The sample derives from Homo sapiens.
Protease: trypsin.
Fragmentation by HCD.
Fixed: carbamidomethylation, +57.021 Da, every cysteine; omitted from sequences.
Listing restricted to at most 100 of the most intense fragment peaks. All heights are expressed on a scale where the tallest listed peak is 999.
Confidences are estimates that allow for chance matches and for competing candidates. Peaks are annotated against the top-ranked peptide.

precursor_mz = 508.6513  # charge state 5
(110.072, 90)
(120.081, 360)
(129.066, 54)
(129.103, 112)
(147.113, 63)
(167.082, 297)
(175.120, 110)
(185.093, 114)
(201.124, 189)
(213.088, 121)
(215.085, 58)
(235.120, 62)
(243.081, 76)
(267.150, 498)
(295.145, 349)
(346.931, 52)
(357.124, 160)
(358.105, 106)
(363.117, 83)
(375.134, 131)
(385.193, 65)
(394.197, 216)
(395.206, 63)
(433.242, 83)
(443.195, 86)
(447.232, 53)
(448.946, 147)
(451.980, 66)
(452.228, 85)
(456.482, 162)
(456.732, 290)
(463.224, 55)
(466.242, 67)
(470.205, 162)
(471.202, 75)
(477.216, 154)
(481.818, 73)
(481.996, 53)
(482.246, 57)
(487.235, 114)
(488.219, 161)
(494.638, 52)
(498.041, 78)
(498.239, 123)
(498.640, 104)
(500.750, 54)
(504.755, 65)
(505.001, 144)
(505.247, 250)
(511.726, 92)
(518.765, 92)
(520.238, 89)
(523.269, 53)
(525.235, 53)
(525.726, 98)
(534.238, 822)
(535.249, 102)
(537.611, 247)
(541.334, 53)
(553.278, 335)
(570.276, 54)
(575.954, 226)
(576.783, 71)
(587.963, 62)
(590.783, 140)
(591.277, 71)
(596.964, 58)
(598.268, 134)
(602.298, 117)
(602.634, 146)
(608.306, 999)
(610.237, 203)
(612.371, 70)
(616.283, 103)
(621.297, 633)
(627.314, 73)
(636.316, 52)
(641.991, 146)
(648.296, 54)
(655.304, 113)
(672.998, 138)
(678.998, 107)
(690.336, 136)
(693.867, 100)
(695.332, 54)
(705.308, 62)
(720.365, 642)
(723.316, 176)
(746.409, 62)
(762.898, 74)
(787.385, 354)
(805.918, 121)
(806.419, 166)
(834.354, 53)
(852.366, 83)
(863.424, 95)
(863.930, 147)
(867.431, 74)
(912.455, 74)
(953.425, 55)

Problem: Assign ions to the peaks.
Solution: H immonium 110.072, y1 175.120, b2-NH3 243.081, b3-H2O 357.124, b3-NH3 358.105, b3 375.134, y6-H2O 2+ 385.193, y6 2+ 394.197, y3 466.242, b4-H2O 470.205, b4 488.219, parent-NH3 5+ 505.247, y13 3+ 537.611, y4 553.278, y14 3+ 575.954, b5-H2O 598.268, y15 3+ 608.306, b5 616.283, y16 3+ 641.991, y5 690.336, y11 2+ 693.867, y6 787.385, y13 2+ 805.918, y13 2+ M+1 806.419, y14 2+ 863.424, y14 2+ M+1 863.930

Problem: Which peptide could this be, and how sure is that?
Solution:
  QMDLQTPDSHLRQTTPHSQYR, confident